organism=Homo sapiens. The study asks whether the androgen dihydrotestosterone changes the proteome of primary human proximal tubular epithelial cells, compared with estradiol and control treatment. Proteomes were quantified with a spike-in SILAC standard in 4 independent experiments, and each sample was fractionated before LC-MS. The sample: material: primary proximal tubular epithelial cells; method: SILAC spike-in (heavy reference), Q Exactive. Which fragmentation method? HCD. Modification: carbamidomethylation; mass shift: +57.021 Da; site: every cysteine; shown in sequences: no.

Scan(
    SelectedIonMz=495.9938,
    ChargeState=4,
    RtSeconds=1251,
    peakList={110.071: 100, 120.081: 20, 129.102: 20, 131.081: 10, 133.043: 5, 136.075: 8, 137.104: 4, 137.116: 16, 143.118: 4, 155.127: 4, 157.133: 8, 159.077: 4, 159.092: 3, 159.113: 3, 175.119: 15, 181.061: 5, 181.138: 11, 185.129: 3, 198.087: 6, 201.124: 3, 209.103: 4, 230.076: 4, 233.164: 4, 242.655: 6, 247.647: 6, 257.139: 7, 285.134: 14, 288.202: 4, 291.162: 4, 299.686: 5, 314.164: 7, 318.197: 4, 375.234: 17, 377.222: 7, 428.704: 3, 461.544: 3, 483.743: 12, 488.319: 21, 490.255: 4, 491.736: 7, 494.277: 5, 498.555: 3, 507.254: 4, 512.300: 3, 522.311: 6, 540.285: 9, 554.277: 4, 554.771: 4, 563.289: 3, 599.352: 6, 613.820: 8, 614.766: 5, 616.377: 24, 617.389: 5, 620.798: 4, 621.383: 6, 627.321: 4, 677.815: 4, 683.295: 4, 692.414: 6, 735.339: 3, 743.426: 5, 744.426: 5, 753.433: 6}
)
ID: HFKVDNDENEHQLSLR
Assignment confidence: secure
Other candidates: none
PTMs: none
Chemical formula: C84H129N27O29
Error: +0.6 ppm
Explained intensity: 61%
From protein: Nucleophosmin (NPM1, P06748)
Residues: 30-45
Measured neutral mass: 1979.946 Da
Order not shown by the fragments: H1-F2, K3-V4, E8-E10
Ion assignments: 175.119 = y1, 288.202 = y2, 375.234 = y3, 488.319 = y4, 616.377 = y5, 753.433 = y6, 377.222 = y6++, 563.289 = y9++, 620.798 = y10++, 677.815 = y11++, 735.339 = y12++, 285.134 = b2, 512.300 = b4, 627.321 = b5, 314.164 = b5++, 428.704 = b7++, 614.766 = b10++, 683.295 = b11++, 498.555 = b12+++, 599.352 = y5-NH3, 299.686 = y5-H2O++, 490.255 = y8-NH3++, 554.277 = y9-H2O++, 554.771 = y9-NH3++, 247.647 = b4-H2O++, 257.139 = a2, 491.736 = parent-NH3++++, 201.124 = int LS, 230.076 = int DN, 110.071 = H immonium, 120.081 = F immonium